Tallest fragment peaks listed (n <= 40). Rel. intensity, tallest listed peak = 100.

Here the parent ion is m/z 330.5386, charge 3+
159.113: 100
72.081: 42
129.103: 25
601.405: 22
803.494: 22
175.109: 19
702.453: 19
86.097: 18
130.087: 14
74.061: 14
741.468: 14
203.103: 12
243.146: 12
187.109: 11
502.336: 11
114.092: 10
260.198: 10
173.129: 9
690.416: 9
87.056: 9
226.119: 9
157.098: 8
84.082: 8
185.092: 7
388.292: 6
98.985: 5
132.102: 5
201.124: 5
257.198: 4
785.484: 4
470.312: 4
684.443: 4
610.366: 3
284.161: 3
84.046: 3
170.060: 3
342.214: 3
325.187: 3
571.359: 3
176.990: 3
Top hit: SVTTVNKKL (near certain)
Modified residues: none
Calculated monoisotopic mass: 988.5917 Da
Explained intensity: 79%
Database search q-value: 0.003
Source protein: PWWP domain-containing protein 2A (PWWP2A, Q96N64)
Protein's organism: Homo sapiens
Peak identities:
159.113: a2+
72.081: V immonium
601.405: y5+
803.494: y7+
175.109: int TT-CO
702.453: y6+
86.097: L/I immonium
74.061: T immonium
203.103: int TT
243.146: int NK
187.109: b2+
502.336: y4+
114.092: y1-H2O+
260.198: y2+
173.129: int VT-CO
87.056: N immonium
84.082: K-NH3 immonium
185.092: int TT-H2O
388.292: y3+
132.102: y1+
201.124: int VT
257.198: int KK
785.484: y7-H2O+
470.312: int VNKK
684.443: y6-H2O+
342.214: int VNK

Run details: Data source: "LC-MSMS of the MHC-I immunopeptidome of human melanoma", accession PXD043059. The specimen is from Homo sapiens. The sample: extract: MHC class I immunoprecipitated peptides. Undigested sample; no protease applied. MS instrument: orbitrap.